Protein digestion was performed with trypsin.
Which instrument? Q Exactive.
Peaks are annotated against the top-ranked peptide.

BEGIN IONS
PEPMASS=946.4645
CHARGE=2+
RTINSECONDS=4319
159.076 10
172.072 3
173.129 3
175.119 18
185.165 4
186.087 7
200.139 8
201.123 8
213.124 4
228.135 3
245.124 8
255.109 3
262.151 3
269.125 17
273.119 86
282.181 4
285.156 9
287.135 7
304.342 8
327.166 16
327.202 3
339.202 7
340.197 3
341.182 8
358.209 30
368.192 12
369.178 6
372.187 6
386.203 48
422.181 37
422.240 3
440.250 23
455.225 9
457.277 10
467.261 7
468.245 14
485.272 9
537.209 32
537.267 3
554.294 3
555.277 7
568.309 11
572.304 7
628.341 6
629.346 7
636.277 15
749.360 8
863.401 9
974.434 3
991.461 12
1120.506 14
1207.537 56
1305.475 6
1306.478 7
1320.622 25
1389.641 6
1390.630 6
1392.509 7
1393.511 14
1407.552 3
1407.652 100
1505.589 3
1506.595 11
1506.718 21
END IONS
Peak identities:
  175.119 y1 +R
  262.151 y2 +S
  422.181 y3 +C(cam)
  537.209 y4 +D
  636.277 y5 +V
  749.360 y6 +L
  863.401 y7 +N
  991.461 y8 +Q
  1120.506 y9 +E
  1207.537 y10 +S
  1320.622 y11 +L
  1407.652 y12 +S
  1506.718 y13 +V
  159.076 b2 +TG
  273.119 b3 +N
  386.203 b4 +L
  485.272 b5 +V
  572.304 b6 +S
  974.434 y8-NH3
  1389.641 y12-H2O
  1390.630 y12-NH3
  255.109 b3-H2O
  368.192 b4-H2O
  369.178 b4-NH3
  467.261 b5-H2O
  468.245 b5-NH3
  554.294 b6-H2O
  555.277 b6-NH3
  245.124 a3
  358.209 a4
  457.277 a5
  172.072 int. GN
  173.129 int. SL-CO
  200.139 int. NL-CO
  201.123 int. SL
  228.135 int. NL
  285.156 int. GNL
  327.202 int. NLV
Best candidate: TGNLVSLSEQNLVDC(cam)SR (0.99)
Formula: C76H130N24O30S
Intensity explained: 77%
Bonds covered: 15 of 16